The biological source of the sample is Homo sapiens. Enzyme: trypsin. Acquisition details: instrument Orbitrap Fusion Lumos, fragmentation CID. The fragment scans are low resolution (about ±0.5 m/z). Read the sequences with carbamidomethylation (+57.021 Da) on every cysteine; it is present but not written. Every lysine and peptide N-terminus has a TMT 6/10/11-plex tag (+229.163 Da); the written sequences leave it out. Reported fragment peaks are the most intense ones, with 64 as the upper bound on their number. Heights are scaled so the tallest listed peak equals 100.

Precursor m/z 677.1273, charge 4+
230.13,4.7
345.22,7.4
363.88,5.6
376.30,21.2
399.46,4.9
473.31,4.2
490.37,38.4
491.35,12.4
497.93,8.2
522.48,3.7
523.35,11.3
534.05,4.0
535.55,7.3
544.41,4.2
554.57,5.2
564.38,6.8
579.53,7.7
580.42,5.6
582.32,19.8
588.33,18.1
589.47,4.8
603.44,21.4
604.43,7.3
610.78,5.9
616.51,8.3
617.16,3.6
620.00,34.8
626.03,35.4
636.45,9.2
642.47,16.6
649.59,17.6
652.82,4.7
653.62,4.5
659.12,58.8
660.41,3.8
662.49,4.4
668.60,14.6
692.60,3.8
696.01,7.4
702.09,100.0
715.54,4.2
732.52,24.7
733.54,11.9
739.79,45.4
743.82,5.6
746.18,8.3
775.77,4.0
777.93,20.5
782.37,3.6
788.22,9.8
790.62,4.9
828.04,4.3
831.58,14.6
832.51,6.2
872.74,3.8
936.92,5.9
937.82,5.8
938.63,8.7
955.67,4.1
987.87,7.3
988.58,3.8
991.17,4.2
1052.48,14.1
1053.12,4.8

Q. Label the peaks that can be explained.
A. b1 = 345.22, b4++ = 363.88, y1 = 376.30, y2 = 490.37, y2 13C = 491.35, b11+++ = 497.93, b14+++ = 588.33, y3 = 603.44, y3 13C = 604.43, b15+++ = 626.03, b16+++ = 659.12, b10-H2O++ or y10-NH3++ = 668.60, b17+++ = 702.09, y4 = 732.52, y4 13C = 733.54, b18+++ = 739.79, b11++ = 746.18, y5 = 831.58, y5 13C = 832.51, b17++ = 1052.48

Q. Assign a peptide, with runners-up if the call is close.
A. DPFHASCLPVHIGTLVELNK
Match confidence: firm, 99%

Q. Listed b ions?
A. b1, b4, b11, b14, b15, b16, b17 and b18.

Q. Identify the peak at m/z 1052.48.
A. The peak at m/z 1052.48 is assigned to b17++, which represents the first 17 residues (DPFHASCLPVHIGTLVE), charge 2+.

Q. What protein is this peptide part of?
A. Cell division cycle protein 16 homolog (CDC16, Q13042), residues 261 to 280.